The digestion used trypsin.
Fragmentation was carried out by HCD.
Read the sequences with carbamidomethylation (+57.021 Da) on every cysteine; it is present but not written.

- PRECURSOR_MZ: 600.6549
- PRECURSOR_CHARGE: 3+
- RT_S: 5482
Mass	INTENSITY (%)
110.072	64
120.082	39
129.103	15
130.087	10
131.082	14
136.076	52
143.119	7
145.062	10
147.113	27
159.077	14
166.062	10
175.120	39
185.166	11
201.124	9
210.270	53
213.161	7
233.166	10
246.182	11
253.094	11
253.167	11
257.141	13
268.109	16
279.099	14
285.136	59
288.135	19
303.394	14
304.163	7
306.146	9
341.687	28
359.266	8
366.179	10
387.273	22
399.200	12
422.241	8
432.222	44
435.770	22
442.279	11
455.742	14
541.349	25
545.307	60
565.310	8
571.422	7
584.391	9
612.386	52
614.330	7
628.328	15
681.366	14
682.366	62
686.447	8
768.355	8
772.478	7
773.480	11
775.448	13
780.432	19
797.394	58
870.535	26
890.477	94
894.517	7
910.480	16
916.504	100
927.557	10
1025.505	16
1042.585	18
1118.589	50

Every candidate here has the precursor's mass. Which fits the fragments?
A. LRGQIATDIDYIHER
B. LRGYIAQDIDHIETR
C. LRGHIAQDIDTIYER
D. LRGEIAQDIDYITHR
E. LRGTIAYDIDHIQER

E.

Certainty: 99%
Fragment assignments: 110.072 [imm(H)], 131.082 [internal GT-CO], 136.076 [imm(Y)], 159.077 [internal GT], 175.120 [y(1)], 253.094 [internal DH], 253.167 [b(2)-NH3], 279.099 [internal YD], 304.163 [y(2)], 341.687 [y(5)++], 366.179 [internal IDH], 399.200 [y(6)++], 432.222 [y(3)], 455.742 [y(7)++], 541.349 [b(5)], 545.307 [y(4)], 584.391 [a(6)], 612.386 [b(6)], 628.328 [b(11)++], 682.366 [y(5)], 775.448 [b(7)], 797.394 [y(6)], 890.477 [b(8)], 910.480 [y(7)], 1025.505 [y(8)], 1118.589 [b(10)]